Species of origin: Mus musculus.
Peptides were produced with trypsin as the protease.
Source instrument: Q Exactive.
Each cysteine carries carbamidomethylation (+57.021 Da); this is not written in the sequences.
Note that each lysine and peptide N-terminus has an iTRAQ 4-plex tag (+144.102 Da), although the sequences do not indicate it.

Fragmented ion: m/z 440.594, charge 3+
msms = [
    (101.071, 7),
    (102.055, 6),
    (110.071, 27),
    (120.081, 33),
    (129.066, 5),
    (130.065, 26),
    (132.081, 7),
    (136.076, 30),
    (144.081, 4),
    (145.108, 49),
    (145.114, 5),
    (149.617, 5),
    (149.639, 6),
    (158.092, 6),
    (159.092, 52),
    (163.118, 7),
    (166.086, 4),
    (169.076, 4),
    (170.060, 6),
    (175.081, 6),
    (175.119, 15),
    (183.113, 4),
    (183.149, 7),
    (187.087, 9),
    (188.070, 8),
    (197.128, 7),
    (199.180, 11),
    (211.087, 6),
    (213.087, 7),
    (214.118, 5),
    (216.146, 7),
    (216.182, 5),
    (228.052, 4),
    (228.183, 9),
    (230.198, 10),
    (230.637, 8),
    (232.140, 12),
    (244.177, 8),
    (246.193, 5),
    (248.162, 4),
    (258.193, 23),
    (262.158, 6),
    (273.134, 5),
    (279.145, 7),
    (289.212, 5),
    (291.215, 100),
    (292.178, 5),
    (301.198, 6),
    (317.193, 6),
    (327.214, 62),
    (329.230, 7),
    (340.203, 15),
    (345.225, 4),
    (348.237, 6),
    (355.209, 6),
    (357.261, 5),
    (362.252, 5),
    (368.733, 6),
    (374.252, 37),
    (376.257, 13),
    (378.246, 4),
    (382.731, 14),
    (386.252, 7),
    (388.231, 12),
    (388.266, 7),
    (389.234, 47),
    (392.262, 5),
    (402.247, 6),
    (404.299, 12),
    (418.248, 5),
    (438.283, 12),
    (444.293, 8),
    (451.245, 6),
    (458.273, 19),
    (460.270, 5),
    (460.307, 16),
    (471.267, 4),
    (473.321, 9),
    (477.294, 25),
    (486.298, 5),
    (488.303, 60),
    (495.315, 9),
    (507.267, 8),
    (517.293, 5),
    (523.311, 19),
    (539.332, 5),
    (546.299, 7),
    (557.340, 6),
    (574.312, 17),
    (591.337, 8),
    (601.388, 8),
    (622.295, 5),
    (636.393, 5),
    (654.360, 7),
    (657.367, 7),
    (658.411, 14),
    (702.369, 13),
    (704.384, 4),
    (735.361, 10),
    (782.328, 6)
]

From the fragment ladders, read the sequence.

The precursor, m/z 440.594 with charge state 3+, has neutral mass 1318.760 Da.

Here is the y series, read from the C-terminus and starting from water plus a proton (19.018):
y1 291.215: +272.197 = K(+144.10)
y2 477.294: +186.079 = W
y3 591.337: +114.043 = N
Subtract the last y ion from the whole peptide (MH+): 728.43 = residues not identified by this step

b ions in order from the N-terminus, measured from a proton (1.007):
b1 258.193: +257.186 = L/I with the terminal +144.10
b2 389.234: +131.041 = M
b3 488.303: +99.069 = V
b4 601.388: +113.085 = L/I
b5 658.411: +57.023 = G

Across the two ladders, b 658.411 to the complement of y 591.337: 71.03 = A

Answer: the peptide is IMVLGANWK, with calculated mass 1318.767 Da. The steps do not tell L from I, so the letters chosen there are not shown by the ladders.

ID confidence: secure
Fragment ions: 145.108 = intact tag, 159.092 = Imm-W, 230.198 = a1, 230.637 = y2-17^2, 258.193 = b1, 291.215 = y1, 389.234 = b2, 460.270 = y2-17, 460.307 = a3, 477.294 = y2, 488.303 = b3, 574.312 = y3-17, 591.337 = y3, 601.388 = b4, 658.411 = b5, 702.369 = y5-17